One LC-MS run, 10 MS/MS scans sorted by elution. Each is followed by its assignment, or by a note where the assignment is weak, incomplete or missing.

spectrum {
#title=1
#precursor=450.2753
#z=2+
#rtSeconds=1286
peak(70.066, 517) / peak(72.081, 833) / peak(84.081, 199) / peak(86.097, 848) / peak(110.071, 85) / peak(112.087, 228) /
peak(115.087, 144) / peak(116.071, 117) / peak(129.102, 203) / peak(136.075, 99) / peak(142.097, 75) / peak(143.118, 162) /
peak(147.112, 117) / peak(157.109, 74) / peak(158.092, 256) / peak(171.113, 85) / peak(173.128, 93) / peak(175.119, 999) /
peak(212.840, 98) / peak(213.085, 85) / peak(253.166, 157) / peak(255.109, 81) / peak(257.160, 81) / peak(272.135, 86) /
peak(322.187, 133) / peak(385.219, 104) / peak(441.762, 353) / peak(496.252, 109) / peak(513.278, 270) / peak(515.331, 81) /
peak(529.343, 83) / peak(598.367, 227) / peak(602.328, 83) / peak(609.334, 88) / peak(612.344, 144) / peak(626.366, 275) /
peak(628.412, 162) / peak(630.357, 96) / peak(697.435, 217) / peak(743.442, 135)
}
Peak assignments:
175.12,y1
529.34,y5
628.41,y6
743.44,y7
272.14,b2
513.28,b5
626.37,b6
157.11,y1-H2O
158.09,y1-NH3
257.16,y2-NH3
255.11,b2-NH3
496.25,b5-NH3
609.33,b6-NH3
598.37,a6
441.76,prec-NH3++
143.12,internal VA-CO
171.11,internal VA
72.08,imm V
86.10,imm L/I
112.09,imm R-NH3
Peptide call: RDVAALVR (95%)
Modified residues: none; Share of listed intensity explained: 66%; Precursor neutral mass: 898.536 Da

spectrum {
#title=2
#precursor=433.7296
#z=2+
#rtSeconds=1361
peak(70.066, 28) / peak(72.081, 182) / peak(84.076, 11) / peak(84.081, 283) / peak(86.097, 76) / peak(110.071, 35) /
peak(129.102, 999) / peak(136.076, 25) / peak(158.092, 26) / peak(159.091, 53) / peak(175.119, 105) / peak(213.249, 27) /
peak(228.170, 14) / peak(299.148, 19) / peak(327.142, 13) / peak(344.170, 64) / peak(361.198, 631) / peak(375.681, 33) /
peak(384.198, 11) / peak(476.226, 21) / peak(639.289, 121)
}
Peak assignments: nothing assigned
Peptide call: unassigned
Precursor neutral mass: 865.445 Da

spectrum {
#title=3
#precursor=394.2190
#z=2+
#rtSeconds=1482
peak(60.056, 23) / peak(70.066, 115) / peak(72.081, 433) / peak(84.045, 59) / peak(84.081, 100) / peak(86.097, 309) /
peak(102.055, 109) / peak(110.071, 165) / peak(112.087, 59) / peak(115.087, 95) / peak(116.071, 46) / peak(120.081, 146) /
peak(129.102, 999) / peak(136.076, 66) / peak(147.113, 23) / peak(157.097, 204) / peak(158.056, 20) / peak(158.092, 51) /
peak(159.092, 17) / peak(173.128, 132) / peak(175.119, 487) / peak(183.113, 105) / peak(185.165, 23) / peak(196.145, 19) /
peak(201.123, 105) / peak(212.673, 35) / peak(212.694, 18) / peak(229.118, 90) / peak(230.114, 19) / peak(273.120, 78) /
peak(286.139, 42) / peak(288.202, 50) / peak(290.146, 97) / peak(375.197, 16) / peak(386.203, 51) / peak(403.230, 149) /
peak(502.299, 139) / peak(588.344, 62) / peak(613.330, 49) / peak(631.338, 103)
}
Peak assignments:
175.12,y1
288.20,y2
403.23,y3
502.30,y4
229.12,b2
286.14,b3
158.09,y1-NH3
386.20,y3-NH3
201.12,a2
72.08,imm V
86.10,imm L/I
112.09,imm R-NH3
Peptide call: DIGVDIR (75%)
Precursor neutral mass: 786.423 Da

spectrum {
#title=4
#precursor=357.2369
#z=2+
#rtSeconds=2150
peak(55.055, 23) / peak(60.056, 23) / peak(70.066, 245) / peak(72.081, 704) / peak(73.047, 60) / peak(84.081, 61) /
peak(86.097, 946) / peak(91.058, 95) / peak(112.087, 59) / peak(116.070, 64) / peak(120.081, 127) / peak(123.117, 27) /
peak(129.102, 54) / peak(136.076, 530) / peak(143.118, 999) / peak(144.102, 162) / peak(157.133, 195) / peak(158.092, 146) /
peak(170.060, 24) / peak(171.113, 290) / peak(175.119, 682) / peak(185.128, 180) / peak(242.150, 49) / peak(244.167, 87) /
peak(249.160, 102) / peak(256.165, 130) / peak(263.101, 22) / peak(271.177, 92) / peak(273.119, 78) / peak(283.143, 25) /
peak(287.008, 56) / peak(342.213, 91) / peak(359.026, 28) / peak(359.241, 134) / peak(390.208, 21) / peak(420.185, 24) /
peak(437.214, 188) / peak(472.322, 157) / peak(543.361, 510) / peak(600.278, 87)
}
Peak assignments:
175.12,y1
359.24,y3
472.32,y4
543.36,y5
171.11,b2
242.15,b3
158.09,y1-NH3
271.18,y2-NH3
342.21,y3-NH3
143.12,a2
157.13,internal AI-CO
185.13,internal AI
256.17,internal AIA
72.08,imm V
86.10,imm L/I
112.09,imm R-NH3
Peptide call: AVAIALR (60%)
Precursor neutral mass: 712.459 Da

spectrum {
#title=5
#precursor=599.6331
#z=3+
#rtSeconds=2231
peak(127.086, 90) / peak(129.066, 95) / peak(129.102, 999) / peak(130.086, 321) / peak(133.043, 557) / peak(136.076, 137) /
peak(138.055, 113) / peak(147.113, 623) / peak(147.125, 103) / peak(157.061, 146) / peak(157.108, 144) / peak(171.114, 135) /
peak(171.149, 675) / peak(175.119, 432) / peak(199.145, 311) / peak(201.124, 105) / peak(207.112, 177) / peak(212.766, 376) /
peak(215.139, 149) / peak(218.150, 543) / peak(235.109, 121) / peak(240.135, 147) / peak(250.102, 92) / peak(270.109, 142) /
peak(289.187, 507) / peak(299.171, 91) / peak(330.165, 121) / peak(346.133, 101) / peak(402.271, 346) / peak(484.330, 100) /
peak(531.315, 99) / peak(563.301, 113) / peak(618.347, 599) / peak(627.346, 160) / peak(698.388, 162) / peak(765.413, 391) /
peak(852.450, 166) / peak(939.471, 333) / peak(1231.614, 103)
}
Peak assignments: nothing assigned
Peptide call: unassigned
Precursor neutral mass: 1795.877 Da

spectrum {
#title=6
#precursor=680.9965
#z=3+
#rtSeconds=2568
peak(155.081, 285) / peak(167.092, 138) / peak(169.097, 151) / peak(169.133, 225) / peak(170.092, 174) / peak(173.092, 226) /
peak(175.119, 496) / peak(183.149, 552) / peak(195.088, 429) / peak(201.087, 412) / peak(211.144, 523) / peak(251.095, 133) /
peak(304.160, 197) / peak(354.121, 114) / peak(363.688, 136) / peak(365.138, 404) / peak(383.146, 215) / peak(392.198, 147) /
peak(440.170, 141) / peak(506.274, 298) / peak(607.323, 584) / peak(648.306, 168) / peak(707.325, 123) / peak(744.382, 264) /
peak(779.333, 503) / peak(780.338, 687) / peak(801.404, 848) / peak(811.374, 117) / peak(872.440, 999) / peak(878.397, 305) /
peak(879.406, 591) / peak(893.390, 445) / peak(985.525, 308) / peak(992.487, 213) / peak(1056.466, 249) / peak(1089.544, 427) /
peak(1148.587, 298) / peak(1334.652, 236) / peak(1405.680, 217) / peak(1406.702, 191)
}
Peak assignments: nothing assigned
Peptide call: unidentified
Precursor neutral mass: 2039.968 Da

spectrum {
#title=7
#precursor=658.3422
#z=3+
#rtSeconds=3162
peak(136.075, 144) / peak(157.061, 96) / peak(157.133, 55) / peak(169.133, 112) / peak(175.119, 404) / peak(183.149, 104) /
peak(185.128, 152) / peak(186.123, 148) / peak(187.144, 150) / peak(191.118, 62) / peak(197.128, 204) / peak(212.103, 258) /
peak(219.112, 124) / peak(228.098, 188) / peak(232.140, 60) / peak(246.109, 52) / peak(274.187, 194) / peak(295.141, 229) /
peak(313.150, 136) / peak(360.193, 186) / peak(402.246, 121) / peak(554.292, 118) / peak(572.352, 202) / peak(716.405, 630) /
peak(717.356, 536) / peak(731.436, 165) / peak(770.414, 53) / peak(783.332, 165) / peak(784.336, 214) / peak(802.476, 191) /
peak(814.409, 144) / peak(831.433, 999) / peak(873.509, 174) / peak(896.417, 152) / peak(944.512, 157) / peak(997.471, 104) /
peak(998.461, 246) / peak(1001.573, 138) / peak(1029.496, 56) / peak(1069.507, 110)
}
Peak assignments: nothing assigned
Peptide call: unknown
Precursor neutral mass: 1972.005 Da

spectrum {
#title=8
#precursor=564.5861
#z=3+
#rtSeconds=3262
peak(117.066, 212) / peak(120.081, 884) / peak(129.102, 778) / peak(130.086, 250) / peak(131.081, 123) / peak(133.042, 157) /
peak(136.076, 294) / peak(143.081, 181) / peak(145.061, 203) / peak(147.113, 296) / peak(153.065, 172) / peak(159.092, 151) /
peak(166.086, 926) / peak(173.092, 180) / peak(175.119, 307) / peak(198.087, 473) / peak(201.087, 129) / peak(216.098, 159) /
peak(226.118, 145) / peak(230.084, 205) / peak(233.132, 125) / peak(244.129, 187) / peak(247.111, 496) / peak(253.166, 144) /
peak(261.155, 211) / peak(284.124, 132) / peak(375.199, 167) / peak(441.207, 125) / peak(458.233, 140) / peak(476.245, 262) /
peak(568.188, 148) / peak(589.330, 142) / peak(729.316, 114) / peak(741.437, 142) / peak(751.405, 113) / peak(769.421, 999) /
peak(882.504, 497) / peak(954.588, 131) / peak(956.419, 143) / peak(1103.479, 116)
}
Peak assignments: nothing assigned
Peptide call: no confident match
Precursor neutral mass: 1690.736 Da

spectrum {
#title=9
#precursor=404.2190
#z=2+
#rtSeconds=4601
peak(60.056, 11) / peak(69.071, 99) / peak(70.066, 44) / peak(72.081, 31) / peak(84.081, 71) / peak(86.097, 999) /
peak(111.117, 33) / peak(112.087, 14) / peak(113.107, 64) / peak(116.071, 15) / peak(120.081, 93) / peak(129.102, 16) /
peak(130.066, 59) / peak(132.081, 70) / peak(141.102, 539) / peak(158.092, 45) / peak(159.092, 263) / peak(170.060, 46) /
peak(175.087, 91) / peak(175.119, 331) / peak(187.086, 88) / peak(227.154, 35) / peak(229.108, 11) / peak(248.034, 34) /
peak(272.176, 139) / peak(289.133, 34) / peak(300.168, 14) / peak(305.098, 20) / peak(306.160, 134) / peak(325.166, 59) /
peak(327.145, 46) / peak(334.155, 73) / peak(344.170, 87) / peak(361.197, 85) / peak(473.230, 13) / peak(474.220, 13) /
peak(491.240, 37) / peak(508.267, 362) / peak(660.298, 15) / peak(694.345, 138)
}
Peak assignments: nothing assigned
Peptide call: unknown
Precursor neutral mass: 806.423 Da

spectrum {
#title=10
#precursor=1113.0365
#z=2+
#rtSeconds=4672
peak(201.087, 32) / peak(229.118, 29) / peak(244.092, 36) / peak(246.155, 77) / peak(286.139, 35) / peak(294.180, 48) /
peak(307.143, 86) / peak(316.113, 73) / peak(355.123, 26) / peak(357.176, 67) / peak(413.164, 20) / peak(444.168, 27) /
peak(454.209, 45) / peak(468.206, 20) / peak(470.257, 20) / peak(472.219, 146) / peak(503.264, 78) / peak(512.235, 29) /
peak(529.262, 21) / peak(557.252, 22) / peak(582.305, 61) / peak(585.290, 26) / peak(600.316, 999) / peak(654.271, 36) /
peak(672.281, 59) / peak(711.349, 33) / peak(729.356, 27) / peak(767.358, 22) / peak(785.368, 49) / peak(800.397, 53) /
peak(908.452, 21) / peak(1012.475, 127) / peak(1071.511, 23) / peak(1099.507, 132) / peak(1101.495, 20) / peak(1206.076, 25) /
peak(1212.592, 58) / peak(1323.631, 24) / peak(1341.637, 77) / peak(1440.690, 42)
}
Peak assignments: nothing assigned
Peptide call: unassigned
Precursor neutral mass: 2224.058 Da

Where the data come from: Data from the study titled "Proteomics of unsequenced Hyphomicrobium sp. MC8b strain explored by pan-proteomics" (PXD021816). This sample is of Hyphomicrobium sp. MC8b origin. Differential label-free shotgun proteomics of the unsequenced dichloromethane-degrading bacterium Hyphomicrobium sp. MC8b grown with dichloromethane or methanol as sole carbon source (five biological replicates each in the study), searched against a pan-proteome database of 13 Hyphomicrobium genomes. The aim was to identify proteins needed for dichloromethane degradation, notably the DcmA dehalogenase. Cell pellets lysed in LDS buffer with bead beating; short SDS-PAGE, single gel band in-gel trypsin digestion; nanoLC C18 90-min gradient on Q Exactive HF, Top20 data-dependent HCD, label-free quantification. Enzymatic digestion was performed using trypsin. Instrument = Q Exactive HF.